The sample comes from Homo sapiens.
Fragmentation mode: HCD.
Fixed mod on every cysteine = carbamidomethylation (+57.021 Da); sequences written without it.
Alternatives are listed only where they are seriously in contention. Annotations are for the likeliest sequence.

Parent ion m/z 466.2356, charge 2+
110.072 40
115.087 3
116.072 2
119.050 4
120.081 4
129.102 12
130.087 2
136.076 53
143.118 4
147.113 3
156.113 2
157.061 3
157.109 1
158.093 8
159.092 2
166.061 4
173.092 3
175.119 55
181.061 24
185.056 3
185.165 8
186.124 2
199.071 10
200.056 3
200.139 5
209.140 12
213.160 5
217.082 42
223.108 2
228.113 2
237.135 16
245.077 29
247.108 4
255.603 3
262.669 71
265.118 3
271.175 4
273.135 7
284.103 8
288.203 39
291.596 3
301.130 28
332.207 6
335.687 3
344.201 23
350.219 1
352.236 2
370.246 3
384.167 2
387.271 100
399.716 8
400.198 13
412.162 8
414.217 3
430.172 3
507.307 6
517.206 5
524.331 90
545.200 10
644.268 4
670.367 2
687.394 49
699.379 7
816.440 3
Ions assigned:
m/z 110.07: imm. H
m/z 136.08: imm. Y
m/z 157.11: y1-H2O
m/z 158.09: y1-NH3
m/z 175.12: y1
m/z 185.17: VI-CO internal
m/z 209.14: HV-CO internal
m/z 213.16: VI internal
m/z 217.08: a2
m/z 237.14: HV internal
m/z 245.08: b2
m/z 262.67: y4^2
m/z 271.18: y2-NH3
m/z 273.14: YH-CO internal
m/z 288.20: y2
m/z 301.13: YH internal
m/z 335.69: y5-NH3^2
m/z 344.20: y5^2
m/z 350.22: HVI internal
m/z 370.25: y3-NH3
m/z 387.27: y3
m/z 399.72: y6-H2O^2
m/z 400.20: YHV internal
m/z 412.16: EYH-H2O internal
m/z 430.17: EYH internal
m/z 507.31: y4-NH3
m/z 517.21: a4
m/z 524.33: y4
m/z 545.20: b4
m/z 644.27: b5
m/z 670.37: y5-NH3
m/z 687.39: y5
m/z 816.44: y6
Proposed sequence: DEYHVIR
Probability correct: 99%
Formula: C41H62N12O13; Calculated mass: 930.4559 Da; Precursor error: +0.8 ppm; Share of listed intensity explained: 84%; Cleavages seen: 6 of 6; Protein match: Glutaryl-CoA dehydrogenase, mitochondrial (GCDH, Q92947); Position in protein: 396-402; Organism: Homo sapiens; Stretches of unproven order: none